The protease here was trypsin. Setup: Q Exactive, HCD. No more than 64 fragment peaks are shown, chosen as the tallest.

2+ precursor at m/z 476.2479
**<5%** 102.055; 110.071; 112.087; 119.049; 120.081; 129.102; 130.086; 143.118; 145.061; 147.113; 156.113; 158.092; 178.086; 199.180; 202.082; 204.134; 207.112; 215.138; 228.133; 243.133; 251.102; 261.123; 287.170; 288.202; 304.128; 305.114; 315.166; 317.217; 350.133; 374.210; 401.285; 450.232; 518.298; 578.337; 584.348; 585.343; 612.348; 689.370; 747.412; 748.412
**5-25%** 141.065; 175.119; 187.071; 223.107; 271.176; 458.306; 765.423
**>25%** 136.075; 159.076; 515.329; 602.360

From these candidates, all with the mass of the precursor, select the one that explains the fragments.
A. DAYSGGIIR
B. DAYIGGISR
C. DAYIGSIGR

A.

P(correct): 99%
Marked peaks: {"y(1) +R": 175.119, "y(2) +I": 288.202, "y(3) +I": 401.285, "y(4) +G": 458.306, "y(5) +G": 515.329, "y(6) +S": 602.360, "y(7) +Y": 765.423, "b(2) +DA": 187.071, "b(3) +Y": 350.133, "y(1)-NH3": 158.092, "y(2)-NH3": 271.176, "y(6)-H2O": 584.348, "y(7)-H2O": 747.412, "y(7)-H2O++": 374.210, "a(2)": 159.076, "int. SG": 145.061, "int. SGG": 202.082, "int. YS-CO": 223.107, "int. GGI": 228.133, "int. YS": 251.102, "int. SGGI": 315.166, "Imm-R-NH3": 112.087, "Imm-Y": 136.075}